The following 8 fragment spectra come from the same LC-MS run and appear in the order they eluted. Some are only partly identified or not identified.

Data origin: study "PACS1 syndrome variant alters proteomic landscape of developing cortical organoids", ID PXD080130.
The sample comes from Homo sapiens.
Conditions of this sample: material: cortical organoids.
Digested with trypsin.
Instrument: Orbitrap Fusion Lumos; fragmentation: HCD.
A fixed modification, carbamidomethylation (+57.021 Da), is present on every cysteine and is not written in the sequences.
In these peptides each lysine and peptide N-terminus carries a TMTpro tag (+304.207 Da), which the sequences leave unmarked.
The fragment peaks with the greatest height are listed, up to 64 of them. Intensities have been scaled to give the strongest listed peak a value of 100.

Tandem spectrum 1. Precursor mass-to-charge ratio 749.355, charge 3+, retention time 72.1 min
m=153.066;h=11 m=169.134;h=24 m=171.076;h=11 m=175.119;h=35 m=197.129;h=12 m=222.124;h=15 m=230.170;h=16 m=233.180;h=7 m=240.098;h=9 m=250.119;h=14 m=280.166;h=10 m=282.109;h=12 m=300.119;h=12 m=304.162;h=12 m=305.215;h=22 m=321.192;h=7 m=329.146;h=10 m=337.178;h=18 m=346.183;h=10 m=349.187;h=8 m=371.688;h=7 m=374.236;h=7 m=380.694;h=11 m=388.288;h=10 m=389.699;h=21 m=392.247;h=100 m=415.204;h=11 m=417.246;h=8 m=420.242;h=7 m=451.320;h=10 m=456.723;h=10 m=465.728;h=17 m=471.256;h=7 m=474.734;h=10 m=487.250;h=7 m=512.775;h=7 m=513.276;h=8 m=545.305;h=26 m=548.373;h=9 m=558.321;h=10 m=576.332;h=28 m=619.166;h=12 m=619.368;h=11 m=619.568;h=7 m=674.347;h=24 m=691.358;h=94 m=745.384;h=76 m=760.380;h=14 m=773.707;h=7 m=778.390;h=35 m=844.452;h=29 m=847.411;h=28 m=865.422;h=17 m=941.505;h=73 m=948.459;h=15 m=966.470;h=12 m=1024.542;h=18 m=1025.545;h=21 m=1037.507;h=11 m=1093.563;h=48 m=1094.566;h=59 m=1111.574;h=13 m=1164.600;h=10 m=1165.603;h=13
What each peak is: y(1) +R at 175.119 | y(2) +E at 304.162 | y(3) +I at 417.246 | y(4) +Q at 545.305 | y(5) +E at 674.347 | y(6) +A at 745.384 | y(7) +V at 844.452 | y(8) +P at 941.505 | y(8)^2 at 471.256 | b(1) +S at 392.247 | b(3) +PS at 576.332 | b(4) +D at 691.358 | b(5) +S at 778.390 | b(6) +S at 865.422 | b(7) +T at 966.470 | b(8) +A at 1037.507 | y(9)-98 at 1024.542 | y(9)-98^2 at 512.775 | y(10)-98 at 1111.574 | b(3)-18 at 558.321 | b(5)-18 at 760.380 | b(6)-18 at 847.411 | b(7)-18 at 948.459 | PV-28 internal at 169.134 | PV internal at 197.129 | PSD-18 internal at 282.109 | PSD internal at 300.119 | AEQ internal at 329.146 | tag ion at 305.215 | y(9)-98^2 13C at 513.276 | y(9)-98 13C at 1025.545
Best candidate: SPSDSSTAST[+79.9663]PVAEQIER - high
PTMs: phosphorylation on T10
Elemental formula: C83[13C]7H150N23[15N]2O39P
From protein: Drebrin (DBN1, Q16643)
Organism: Homo sapiens
Residues whose order the peaks leave open: P2-S3, S9-T10

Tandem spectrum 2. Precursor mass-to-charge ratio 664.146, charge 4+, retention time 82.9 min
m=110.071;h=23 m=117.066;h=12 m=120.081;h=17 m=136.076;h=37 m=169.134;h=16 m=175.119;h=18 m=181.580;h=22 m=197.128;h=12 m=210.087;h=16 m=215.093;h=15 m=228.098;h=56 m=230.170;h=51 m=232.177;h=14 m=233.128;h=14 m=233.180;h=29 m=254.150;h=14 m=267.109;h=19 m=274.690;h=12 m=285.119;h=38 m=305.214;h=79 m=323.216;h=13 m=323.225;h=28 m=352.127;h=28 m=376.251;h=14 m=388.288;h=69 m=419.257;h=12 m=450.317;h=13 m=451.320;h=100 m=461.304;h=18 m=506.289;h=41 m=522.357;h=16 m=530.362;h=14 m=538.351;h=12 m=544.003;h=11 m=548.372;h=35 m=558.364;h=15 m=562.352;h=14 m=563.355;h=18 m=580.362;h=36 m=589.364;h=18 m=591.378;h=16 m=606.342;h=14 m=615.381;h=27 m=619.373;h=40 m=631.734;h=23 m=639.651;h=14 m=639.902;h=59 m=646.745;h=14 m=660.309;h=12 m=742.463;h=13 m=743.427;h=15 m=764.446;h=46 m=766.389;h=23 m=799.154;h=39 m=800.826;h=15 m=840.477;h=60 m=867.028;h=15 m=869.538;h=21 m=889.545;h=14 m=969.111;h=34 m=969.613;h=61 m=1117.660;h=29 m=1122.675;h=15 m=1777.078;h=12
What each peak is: y(1) +K at 451.320 | y(2) +E at 580.362 | b(1) +N at 419.257 | b(2) +S at 506.289 | b(3) +I at 619.373 | y(2)-18 at 562.352 | y(12)-98^2 at 969.111 | a(3) at 591.378 | precursor-98^4 at 639.651 | tag ion at 305.214 | y(12)-98^2 13C at 969.613
Best candidate: NSIPVS[+79.9663]PVRPKPIEK - fairly high
PTMs: phosphorylation on S6
Elemental formula: C99[13C]21H205N24[15N]6O33P
From protein: SH3 and PX domain-containing protein 2A (SH3PXD2A, Q5TCZ1)
Organism: Homo sapiens
Residues whose order the peaks leave open: P4-I13

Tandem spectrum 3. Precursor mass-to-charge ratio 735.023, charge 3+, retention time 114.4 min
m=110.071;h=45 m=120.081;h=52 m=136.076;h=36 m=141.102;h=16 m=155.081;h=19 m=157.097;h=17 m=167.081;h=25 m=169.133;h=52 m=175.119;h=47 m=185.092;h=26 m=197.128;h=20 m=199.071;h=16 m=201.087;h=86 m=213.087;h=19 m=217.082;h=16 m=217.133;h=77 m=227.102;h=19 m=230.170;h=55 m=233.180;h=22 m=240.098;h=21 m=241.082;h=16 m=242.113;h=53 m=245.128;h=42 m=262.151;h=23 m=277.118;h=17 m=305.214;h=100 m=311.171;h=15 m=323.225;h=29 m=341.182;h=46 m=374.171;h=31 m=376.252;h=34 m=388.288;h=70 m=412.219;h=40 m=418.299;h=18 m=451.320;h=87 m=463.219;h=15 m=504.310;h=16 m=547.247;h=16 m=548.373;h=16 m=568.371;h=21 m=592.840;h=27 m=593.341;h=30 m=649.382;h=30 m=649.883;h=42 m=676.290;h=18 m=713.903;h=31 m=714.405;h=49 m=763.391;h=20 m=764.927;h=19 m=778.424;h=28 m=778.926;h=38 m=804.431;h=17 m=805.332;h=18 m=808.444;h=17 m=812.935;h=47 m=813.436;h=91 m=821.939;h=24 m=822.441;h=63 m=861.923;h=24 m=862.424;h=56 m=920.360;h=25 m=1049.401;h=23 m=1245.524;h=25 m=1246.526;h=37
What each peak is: y(4) at 463.219 | b(1) +A at 376.252 | b(2) +Q at 504.310 | y(2)-18 at 201.087 | b(9)-98^2 at 592.840 | b(10)-98^2 at 649.382 | b(11)-98^2 at 713.903 | b(12)-98^2 at 778.424 | b(13)-98^2 at 821.939 | b(13)-18^2 at 861.923 | b(13)-17^2 at 862.424 | F immonium at 120.081 | tag ion at 305.214 | b(9)-98^2 13C at 593.341 | b(10)-98^2 13C at 649.883 | b(11)-98^2 13C at 714.405 | b(12)-98^2 13C at 778.926
Best candidate: AQT[+79.9663]GPLRSSLEESPFEA - medium; alternatively AQTGPLRSS[+79.9663]LEESPFEA - very low; alternatively AQTGPLRS[+79.9663]SLEESPFEA - very low
The site of the modification is ambiguous.
From protein: Magnesium-dependent phosphatase 1 (MDP1, Q86V88)
Organism: Homo sapiens

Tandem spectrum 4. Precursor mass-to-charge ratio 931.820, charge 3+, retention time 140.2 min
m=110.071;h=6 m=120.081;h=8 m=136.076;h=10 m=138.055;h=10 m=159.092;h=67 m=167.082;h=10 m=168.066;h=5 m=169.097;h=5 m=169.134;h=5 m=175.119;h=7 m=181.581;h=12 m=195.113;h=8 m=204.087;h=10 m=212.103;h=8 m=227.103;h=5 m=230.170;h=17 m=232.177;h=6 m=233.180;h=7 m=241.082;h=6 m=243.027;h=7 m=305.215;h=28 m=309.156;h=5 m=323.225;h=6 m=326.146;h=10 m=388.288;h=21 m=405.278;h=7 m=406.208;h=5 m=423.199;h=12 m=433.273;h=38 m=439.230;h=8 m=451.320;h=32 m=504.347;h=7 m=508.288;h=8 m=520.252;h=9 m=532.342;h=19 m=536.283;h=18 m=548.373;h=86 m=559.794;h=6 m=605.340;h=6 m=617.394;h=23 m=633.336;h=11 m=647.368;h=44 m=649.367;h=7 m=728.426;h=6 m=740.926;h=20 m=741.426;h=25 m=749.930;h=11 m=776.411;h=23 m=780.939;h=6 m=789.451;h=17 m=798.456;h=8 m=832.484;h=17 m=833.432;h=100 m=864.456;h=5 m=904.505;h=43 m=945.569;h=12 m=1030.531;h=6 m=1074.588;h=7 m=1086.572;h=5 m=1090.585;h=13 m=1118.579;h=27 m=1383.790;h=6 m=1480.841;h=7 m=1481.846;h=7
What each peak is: y(1) +K at 451.320 | y(2) +P at 548.373 | b(1) +Q at 433.273 | b(2) +V at 532.342 | b(3) +D at 647.368 | b(4) +E at 776.411 | b(5) +G at 833.432 | b(7) +VW at 1118.579 | y(3)-98 at 617.394 | y(5)-98 at 832.484 | y(6)-98 at 945.569 | y(10)-98 at 1383.790 | y(11)-98 at 1480.841 | y(11)-98^2 at 740.926 | y(12)-98^2 at 789.451 | a(1) at 405.278 | a(2) at 504.347 | a(7) at 1090.585 | PP internal at 195.113 | PN internal at 212.103 | PPN internal at 309.156 | PNN internal at 326.146 | PPPN internal at 406.208 | PPNN internal at 423.199 | PNNL internal at 439.230 | PPPNN internal at 520.252 | PPNNL internal at 536.283 | PPPNNL internal at 633.336 | PPNNLL internal at 649.367 | W immonium at 159.092 | tag ion at 305.215 | y(11)-98^2 13C at 741.426 | y(11)-98 13C at 1481.846
Best candidate: QVDEGVWPPPNNLLSQS[+79.9663]PK - high
PTMs: phosphorylation on S17
Elemental formula: C110[13C]14H196N27[15N]4O39P
From protein: SRC kinase signaling inhibitor 1 (SRCIN1, Q9C0H9)
Organism: Homo sapiens
Residues whose order the peaks leave open: V6-W7, P8-S17

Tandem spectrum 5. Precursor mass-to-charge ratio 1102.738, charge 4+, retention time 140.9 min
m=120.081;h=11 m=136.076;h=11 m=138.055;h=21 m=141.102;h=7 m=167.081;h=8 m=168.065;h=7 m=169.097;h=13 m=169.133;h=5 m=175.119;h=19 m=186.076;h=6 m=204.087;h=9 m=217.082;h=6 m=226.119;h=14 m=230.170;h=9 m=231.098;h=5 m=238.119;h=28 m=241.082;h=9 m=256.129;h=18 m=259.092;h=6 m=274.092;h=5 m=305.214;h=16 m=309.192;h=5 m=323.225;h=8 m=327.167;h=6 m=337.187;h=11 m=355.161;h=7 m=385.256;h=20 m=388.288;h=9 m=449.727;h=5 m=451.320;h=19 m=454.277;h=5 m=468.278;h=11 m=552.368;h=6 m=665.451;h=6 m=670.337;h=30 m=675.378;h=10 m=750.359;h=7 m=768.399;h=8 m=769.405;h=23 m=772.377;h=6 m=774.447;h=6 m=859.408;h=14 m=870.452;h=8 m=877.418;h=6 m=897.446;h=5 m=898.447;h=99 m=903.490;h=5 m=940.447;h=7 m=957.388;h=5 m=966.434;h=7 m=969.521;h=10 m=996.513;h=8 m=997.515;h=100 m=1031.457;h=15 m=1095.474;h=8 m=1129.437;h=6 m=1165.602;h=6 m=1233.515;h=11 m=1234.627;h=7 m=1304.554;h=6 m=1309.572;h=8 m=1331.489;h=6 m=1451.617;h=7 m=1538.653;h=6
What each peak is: y(1) +R at 175.119 | y(6) at 675.378 | y(7) +V at 774.447 | y(8) +E at 903.490 | b(4) at 750.359 | b(6) +SE at 966.434 | b(7) +E at 1095.474 | b(9) +VD at 1309.572 | F immonium at 120.081 | tag ion at 305.214
Best candidate: ENDSSEEVDVFQGSS[+79.9663]PVDDIPQEETEEEEVSTVNVR - low; alternatively ENDSSEEVDVFQGS[+79.9663]SPVDDIPQEETEEEEVSTVNVR - very low; alternatively ENDSSEEVDVFQGSSPVDDIPQEET[+79.9663]EEEEVSTVNVR - very low
The site of the modification is ambiguous.

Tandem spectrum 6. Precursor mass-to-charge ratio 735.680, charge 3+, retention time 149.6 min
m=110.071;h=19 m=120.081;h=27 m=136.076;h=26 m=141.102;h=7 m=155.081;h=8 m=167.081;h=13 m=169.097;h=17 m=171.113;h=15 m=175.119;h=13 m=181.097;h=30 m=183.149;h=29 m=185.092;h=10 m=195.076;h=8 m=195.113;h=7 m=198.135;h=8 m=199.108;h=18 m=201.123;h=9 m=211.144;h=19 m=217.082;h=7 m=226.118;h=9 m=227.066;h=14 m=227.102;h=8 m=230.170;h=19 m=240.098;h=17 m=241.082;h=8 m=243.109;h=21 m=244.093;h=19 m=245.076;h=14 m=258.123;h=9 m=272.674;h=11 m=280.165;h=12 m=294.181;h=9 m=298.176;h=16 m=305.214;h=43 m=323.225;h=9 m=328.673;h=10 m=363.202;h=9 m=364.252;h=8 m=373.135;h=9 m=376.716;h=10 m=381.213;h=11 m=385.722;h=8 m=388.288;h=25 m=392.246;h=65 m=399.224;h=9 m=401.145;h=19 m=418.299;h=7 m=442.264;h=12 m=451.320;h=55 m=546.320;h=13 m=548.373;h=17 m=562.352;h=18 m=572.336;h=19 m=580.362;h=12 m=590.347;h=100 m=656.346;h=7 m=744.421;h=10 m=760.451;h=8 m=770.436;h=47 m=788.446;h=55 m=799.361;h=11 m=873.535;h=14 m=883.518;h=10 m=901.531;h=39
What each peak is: b(1) +S at 392.246 | b(3) +PT at 590.347 | b(5) +PT at 788.446 | b(6) +L at 901.531 | y(2)-18 at 243.109 | y(2)-17 at 244.093 | y(3)-17 at 373.135 | b(3)-18 at 572.336 | b(5)-18 at 770.436 | b(6)-18 at 883.518 | a(1) at 364.252 | a(3) at 562.352 | a(5) at 760.451 | a(6) at 873.535 | F immonium at 120.081 | tag ion at 305.214
Best candidate: SPTPTLPLS[+79.9663]TSSFDEQN - very low; alternatively SPTPTLPLSTSS[+79.9663]FDEQN - very low; alternatively SPTPTLPLSTS[+79.9663]SFDEQN - very low; alternatively SPTPTLPLST[+79.9663]SSFDEQN - very low
The site of the modification is ambiguous.
From protein: Proline-rich protein 11 (PRR11, Q96HE9)
Organism: Homo sapiens

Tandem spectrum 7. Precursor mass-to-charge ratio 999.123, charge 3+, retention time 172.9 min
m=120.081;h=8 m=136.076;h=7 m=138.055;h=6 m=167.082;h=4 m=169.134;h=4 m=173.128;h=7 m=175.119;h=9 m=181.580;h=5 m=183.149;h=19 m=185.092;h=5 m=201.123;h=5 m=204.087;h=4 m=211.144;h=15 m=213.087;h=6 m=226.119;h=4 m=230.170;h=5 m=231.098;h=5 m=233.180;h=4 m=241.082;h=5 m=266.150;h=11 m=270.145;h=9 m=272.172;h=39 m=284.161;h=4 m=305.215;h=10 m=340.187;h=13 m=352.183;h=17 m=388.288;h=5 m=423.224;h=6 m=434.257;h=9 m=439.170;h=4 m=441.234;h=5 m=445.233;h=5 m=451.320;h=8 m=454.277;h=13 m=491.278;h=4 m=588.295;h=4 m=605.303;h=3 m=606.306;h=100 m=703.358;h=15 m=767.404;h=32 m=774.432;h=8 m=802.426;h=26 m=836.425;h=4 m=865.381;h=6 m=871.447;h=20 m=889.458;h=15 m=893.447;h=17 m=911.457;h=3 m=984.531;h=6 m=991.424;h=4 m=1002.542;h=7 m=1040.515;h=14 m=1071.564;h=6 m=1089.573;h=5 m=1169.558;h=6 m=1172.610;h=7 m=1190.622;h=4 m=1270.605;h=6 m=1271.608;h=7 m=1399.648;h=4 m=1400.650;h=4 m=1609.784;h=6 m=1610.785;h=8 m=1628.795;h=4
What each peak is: y(1) +R at 175.119 | y(2) +P at 272.172 | y(3) +S[+79.9663] at 439.170 | y(7) at 865.381 | b(1) +E at 434.257 | b(2) +G at 491.278 | b(3) +D at 606.306 | b(4) +P at 703.358 | b(5) +V at 802.426 | b(6) +S at 889.458 | b(7) +L at 1002.542 | b(8) +S at 1089.573 | b(9) +T at 1190.622 | y(4)-98 at 454.277 | y(7)-98 at 767.404 | y(9)-98 at 991.424 | b(3)-18 at 588.295 | b(6)-18 at 871.447 | b(7)-18 at 984.531 | b(8)-18 at 1071.564 | b(9)-18 at 1172.610 | a(5) at 774.432 | PS-18 internal at 167.082 | SL-28 internal at 173.128 | PL-28 internal at 183.149 | PS internal at 185.092 | SL internal at 201.123 | PL internal at 211.144 | DP internal at 213.087 | ET internal at 231.098 | PVS-18 internal at 266.150 | PVS internal at 284.161 | PLE internal at 340.187 | TPLE internal at 441.234 | F immonium at 120.081 | tag ion at 305.215
Best candidate: EGDPVSLSTPLETEFGS[+79.9663]PSELS[+79.9663]PR - fairly high
PTMs: phosphorylation on S17 and phosphorylation on S22
Elemental formula: C117[13C]7H198N28[15N]2O51P2
From protein: Telomerase Cajal body protein 1 (WRAP53, Q9BUR4)
Organism: Homo sapiens
Residues whose order the peaks leave open: P10-S17, P18-L21

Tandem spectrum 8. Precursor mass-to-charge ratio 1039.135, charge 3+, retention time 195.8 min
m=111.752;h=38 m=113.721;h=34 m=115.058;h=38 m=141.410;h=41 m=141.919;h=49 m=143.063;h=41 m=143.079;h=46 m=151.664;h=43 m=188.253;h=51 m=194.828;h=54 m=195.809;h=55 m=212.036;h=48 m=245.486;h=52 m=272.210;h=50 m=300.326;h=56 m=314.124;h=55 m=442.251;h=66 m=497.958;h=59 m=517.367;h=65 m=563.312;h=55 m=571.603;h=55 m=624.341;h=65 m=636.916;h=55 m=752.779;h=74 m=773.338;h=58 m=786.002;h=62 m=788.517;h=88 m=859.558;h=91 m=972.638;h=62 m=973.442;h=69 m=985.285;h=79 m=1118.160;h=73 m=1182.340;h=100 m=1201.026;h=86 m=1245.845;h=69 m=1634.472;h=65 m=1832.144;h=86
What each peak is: b(2) +IV at 517.367 | b(5) +TVA at 788.517 | b(6) +A at 859.558 | b(7) +I at 972.638
Best candidate: IVTVAAIS[+79.9663]QDSNPAT[+79.9663]PNVSTNM[+15.9949]EEF - very low; alternatively IVTVAAISQDSNPAT[+79.9663]PNVS[+79.9663]TNM[+15.9949]EEF - very low; alternatively IVTVAAISQDS[+79.9663]NPAT[+79.9663]PNVSTNM[+15.9949]EEF - very low; alternatively IVTVAAIS[+79.9663]QDSNPATPNVS[+79.9663]TNM[+15.9949]EEF - very low
The site of the modification is ambiguous.